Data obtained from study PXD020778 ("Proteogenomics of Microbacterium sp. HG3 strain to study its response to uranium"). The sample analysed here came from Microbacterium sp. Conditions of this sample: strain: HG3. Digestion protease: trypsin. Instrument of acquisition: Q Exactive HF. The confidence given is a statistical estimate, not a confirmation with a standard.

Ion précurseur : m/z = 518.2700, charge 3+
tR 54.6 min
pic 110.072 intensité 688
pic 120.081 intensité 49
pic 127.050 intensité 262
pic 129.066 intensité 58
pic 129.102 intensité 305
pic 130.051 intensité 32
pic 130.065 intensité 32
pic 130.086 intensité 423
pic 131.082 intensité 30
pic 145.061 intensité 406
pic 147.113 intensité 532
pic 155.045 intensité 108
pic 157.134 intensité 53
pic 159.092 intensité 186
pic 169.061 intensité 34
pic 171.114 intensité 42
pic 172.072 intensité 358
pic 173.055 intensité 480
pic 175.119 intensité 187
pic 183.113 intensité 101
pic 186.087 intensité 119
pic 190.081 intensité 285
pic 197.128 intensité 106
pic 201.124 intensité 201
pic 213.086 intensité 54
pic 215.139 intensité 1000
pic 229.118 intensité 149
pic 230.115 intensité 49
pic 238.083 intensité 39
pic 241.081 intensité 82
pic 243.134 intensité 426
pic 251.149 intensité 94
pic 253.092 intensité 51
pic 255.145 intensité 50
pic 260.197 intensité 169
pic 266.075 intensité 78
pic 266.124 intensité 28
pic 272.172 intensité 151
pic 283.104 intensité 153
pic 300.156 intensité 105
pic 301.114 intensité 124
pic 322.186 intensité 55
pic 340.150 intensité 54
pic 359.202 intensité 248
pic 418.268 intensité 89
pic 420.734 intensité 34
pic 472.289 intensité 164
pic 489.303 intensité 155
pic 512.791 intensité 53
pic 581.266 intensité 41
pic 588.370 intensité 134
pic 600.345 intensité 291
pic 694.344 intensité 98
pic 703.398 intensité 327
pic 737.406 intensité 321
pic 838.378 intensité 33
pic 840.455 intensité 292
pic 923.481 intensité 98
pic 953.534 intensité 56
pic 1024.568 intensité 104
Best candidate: DGQEVALHDVASAIK
Match confidence: 0.99
Other candidates: -
Modifications: none
Calculated monoisotopic mass: 1551.7893 Da
Intensity explained: 52%
Backbone bonds with an ion: 11 of 14
Order not shown by the fragments: D1-G2, E4-V5, S12-A13
Fragment ions: 110.072 = imm. H; 129.102 = y1-H2O; 130.086 = y1-NH3; 145.061 = a2; 147.113 = y1; 155.045 = b2-H2O; 171.114 = int. VA; 173.055 = b2; 186.087 = int. GQ; 201.124 = y4-NH3++; 229.118 = int. EV; 230.115 = int. ASA; 251.149 = int. LH; 253.092 = int. HD; 260.197 = y2; 283.104 = b3-H2O; 300.156 = int. EVA; 301.114 = b3; 322.186 = int. ALH; 418.268 = y4; 420.734 = y8++; 489.303 = y5; 512.791 = y10++; 588.370 = y6; 703.398 = y7; 840.455 = y8; 953.534 = y9; 1024.568 = y10
Likely also present: LELDGTWHQISPR (3+, m/z 517.94): 175.119 = y1; 243.134 = b2; 272.172 = y2; 359.202 = y3; 472.289 = y4; 600.345 = y5; 737.406 = y6; 923.481 = y7